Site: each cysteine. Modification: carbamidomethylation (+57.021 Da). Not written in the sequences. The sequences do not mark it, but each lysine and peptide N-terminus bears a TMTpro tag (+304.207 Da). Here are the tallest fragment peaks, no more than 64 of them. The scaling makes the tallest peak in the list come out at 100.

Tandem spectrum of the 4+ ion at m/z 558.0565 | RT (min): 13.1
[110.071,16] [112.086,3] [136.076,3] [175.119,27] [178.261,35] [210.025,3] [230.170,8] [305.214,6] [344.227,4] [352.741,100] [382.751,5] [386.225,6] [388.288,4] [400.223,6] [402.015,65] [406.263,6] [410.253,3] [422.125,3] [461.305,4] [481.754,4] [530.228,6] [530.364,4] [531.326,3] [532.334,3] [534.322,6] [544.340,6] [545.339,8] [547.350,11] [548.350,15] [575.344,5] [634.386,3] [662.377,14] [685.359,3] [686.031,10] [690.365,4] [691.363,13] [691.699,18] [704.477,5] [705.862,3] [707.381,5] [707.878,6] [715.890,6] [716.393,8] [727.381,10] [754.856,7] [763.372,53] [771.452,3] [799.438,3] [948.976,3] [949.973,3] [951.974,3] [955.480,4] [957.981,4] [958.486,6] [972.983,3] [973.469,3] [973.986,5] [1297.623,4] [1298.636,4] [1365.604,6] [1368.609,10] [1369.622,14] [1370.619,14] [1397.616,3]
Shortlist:
* TQQHYYERDPKR [0.99]
Chemical formula: C86[13C]14H155N25[15N]4O28
Calculated mass: 2228.1947 Da
Mass error: +1.0 ppm
Share of listed intensity explained: 47%
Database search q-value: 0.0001
Protein: Glycogen phosphorylase, brain form (Pygb, Q8CI94)
Species: Mus musculus
Neutral mass: 2228.197 Da
Peak identities:
m/z 110.07: Imm-H
m/z 112.09: Imm-R-NH3
m/z 136.08: Imm-Y
m/z 175.12: y1
m/z 305.21: intact tag
m/z 344.23: y3-NH3++
m/z 352.74: y3++
m/z 400.22: b4++
m/z 406.26: b1
m/z 410.25: y4++
m/z 481.75: b5++
m/z 530.36: PK internal
m/z 534.32: b2
m/z 634.39: a3
m/z 662.38: b3
m/z 704.48: y3
m/z 705.86: b8++
m/z 707.38: y8-NH3++
m/z 707.88: y8-NH3++ M+1
m/z 715.89: y8++
m/z 716.39: y8++ M+1
m/z 754.86: b9-NH3++
m/z 763.37: b9++
m/z 799.44: b4

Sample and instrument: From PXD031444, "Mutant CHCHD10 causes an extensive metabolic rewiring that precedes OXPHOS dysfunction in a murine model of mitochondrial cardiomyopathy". The sample derives from Mus musculus. The peptides come from proteins digested with trypsin. MS/MS on Orbitrap Fusion Lumos, fragmentation by HCD.